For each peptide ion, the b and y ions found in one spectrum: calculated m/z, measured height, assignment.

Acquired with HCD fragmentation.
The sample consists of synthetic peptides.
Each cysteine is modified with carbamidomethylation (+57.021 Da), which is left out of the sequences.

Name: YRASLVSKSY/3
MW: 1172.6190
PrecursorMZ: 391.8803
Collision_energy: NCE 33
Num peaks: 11
182.081 53 y1
199.108 5 y3++
269.113 9 y2
292.158 2 y5++
320.172 16 b2
391.209 15 b3
397.208 17 y3
478.241 100 b4
484.240 54 y4
583.309 16 y5
591.325 87 b5

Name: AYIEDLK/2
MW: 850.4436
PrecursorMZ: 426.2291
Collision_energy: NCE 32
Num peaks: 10
147.113 29 y1
235.108 29 b2
260.197 74 y2
309.179 2 y5++
348.192 1 b3
375.224 31 y3
390.711 1 y6++
504.266 43 y4
617.350 100 y5
780.414 14 y6

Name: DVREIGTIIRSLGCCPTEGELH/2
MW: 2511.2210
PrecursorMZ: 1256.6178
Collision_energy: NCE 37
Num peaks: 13
156.077 100 y1
215.103 5 b2
269.161 30 y2
371.204 11 b3
455.225 24 y4
500.246 13 b4
782.368 20 y7
865.937 6 b15++
884.484 7 b8
1029.509 27 b18++
1122.541 32 b20++
1179.083 7 b21++
1199.104 58 y21++

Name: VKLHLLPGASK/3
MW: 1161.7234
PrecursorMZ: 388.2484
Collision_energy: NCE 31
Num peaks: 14
147.113 27 y1
230.132 38 y5++
234.145 15 y2
296.202 13 b5++
305.182 8 y3
362.203 22 y4
411.745 24 y8++
459.256 100 y5
468.287 7 y9++
478.314 23 b4
532.335 9 y10++
572.340 16 y6
591.398 22 b5
685.424 8 y7

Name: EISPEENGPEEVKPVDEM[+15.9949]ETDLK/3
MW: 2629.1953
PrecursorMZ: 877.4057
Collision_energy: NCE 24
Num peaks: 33
147.113 2 y1
243.134 25 b2
260.197 12 y2
330.166 14 b3
375.224 1 y3
476.271 1 y4
556.261 1 b5
596.774 11 y10++
605.314 1 y5
660.821 16 y11++
685.304 1 b6
710.355 6 y12++
752.349 2 y6
768.365 100 b14++
774.877 5 y13++
799.347 2 b7
881.392 5 y7
887.924 12 y15++
916.435 25 y16++
973.457 29 y17++
996.419 3 y8
1037.978 19 y18++
1077.973 1 b19++
1095.487 1 y9
1102.499 8 y19++
1151.026 70 y20++
1186.010 4 b21++
1192.540 18 y10
1194.542 65 y21++
1211.506 1 b11
1310.575 2 b12
1320.635 2 y11
1548.746 1 y13

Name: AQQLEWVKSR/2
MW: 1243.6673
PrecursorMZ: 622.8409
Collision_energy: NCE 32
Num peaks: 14
175.119 18 y1
200.103 59 b2
262.151 24 y2
328.162 44 b3
390.246 23 y3
441.246 7 b4
489.314 33 y4
523.293 8 y8++
570.288 11 b5
587.322 9 y9++
675.394 85 y5
804.436 89 y6
917.520 90 y7
1045.579 100 y8

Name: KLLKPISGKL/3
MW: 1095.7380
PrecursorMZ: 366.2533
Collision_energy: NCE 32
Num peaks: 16
132.102 35 y1
242.186 50 b2
260.197 31 y2
307.697 22 y6++
317.218 23 y3
355.270 20 b3
371.745 9 y7++
404.250 98 y4
419.281 3 b8++
428.287 4 y8++
483.365 11 b4
484.829 8 y9++
517.334 23 y5
614.387 100 y6
742.482 32 y7
855.566 11 y8

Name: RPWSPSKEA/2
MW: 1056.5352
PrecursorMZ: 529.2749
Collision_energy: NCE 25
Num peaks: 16
219.098 8 y2
254.161 4 b2
312.666 1 b5++
347.193 6 y3
420.230 12 b7++
434.225 1 y4
440.240 5 b3
484.751 100 b8++
527.273 16 b4
531.277 5 y5
618.309 3 y6
624.325 1 b5
711.357 26 b6
804.389 1 y7
839.452 31 b7
901.441 2 y8

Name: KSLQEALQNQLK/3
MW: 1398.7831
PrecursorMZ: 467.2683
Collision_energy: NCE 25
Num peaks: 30
147.113 10 y1
216.134 1 b2
229.142 4 b4++
251.653 1 y4++
260.197 6 y2
293.663 18 b5++
315.682 7 y5++
329.182 15 b6++
329.218 4 b3
372.224 12 y6++
385.724 3 b7++
388.255 4 y3
407.743 2 y7++
449.753 1 b8++
457.277 15 b4
472.264 1 y8++
502.298 50 y4
506.775 2 b9++
570.804 4 b10++
586.320 61 b5
627.346 2 b11++
630.357 95 y5
657.357 100 b6
743.441 52 y6
770.441 18 b7
814.478 9 y7
898.499 3 b8
943.521 2 y8
1012.542 1 b9
1140.601 1 b10

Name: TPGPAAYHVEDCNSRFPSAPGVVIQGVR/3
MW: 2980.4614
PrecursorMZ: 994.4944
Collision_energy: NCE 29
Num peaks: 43
175.119 19 y1
199.108 23 b2
256.129 11 b3
331.209 3 y3
353.182 3 b4
424.219 7 b5
459.267 3 y4
462.785 7 y9++
495.256 16 b6
572.352 3 y5
590.346 6 y12++
658.320 13 b7
663.880 2 y13++
671.420 4 y6
741.931 5 y14++
770.488 2 y7
785.447 6 y15++
795.378 11 b8
827.510 2 y8
828.365 8 b15++
842.468 6 y16++
894.447 12 b9
901.899 7 b16++
922.483 99 y17++
924.562 31 y9
1023.489 6 b10
1029.460 7 b19++
1044.518 61 y19++
1082.632 4 y11
1094.052 66 y20++
1138.516 11 b11
1156.032 3 b22++
1162.582 100 y21++
1179.684 25 y12
1205.566 3 b23++
1244.114 58 y22++
1279.632 27 y23++
1315.151 11 y24++
1326.753 9 y13
1354.648 2 b26++
1363.677 17 y25++
1392.188 44 y26++
1440.714 2 y27++

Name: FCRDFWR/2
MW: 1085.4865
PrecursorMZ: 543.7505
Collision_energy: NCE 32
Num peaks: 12
175.119 83 y1
308.106 19 b2
361.198 11 y2
390.201 15 y5++
456.695 9 b6++
464.207 12 b3
470.216 14 y6++
508.267 100 y3
579.234 91 b4
623.294 40 y4
726.303 39 b5
912.382 43 b6

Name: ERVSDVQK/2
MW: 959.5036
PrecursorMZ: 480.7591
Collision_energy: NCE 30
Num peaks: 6
147.113 100 y1
374.240 36 y3
472.251 85 b4
587.278 84 b5
686.347 73 b6
814.405 84 b7

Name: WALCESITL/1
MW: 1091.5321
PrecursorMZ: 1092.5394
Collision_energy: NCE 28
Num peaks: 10
233.150 16 y2
258.124 70 b2
371.208 70 b3
531.238 52 b4
660.281 82 b5
722.339 23 y6
747.313 100 b6
835.423 14 y7
860.397 78 b7
961.445 33 b8